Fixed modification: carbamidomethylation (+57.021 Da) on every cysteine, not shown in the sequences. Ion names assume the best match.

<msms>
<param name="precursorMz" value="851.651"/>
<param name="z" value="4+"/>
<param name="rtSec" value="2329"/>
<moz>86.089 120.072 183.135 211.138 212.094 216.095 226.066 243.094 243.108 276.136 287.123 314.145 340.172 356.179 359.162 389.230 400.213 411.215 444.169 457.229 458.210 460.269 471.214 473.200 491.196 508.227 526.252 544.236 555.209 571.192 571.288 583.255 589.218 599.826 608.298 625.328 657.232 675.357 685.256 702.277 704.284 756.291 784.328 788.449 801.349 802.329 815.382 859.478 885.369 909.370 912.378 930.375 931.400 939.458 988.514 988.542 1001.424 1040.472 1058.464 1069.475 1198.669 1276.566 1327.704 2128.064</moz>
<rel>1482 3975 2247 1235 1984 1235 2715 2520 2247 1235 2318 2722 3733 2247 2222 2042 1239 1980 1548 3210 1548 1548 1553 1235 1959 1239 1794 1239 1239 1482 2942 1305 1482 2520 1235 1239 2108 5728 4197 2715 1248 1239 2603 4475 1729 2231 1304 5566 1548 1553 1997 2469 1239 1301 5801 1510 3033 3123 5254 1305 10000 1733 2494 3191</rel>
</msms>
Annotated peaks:
389.23: y_3 +IEK
460.27: y_4 +A
675.36: y_6 +SQ
788.45: y_7 +I
859.48: y_8 +A
988.54: y_9 +E
1198.67: y_11 +PL
599.83: y_11(2+)
1327.70: y_12 +E
243.11: b_2 +NQ
356.18: b_3 +L
457.23: b_4 +T
815.38: b_8
1001.42: b_10 +EG
1058.46: b_11 +G
1276.57: b_13 +FA
571.29: y_5-NH3
526.25: b_5-H2O
625.33: b_6-H2O
1040.47: b_11-H2O
211.14: internal-PL
216.10: internal-SQ
276.14: internal-GFA
359.16: internal-PNF
400.21: internal-AISQ
411.22: internal-PLEA
Best hit: NQLTSVGDEGGFAPNFNNNVEPLEAISQAIEK as its M+1 isotope 0.90
Modifications: none
Chemical formula: C147H228N40O53
Observed mass: 3402.575 Da (M+1 peak)
Order not fixed by the main ion series: N1-Q2, S5-D8, E9-G10, F12-A13, P14-V20, P22-L23, S27-Q28, I30-K32

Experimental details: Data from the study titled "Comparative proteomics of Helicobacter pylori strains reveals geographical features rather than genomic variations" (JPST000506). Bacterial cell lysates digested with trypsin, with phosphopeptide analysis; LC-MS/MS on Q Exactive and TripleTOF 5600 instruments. Experimental condition: organism: Helicobacter pylori. Proteins were proteolysed with trypsin.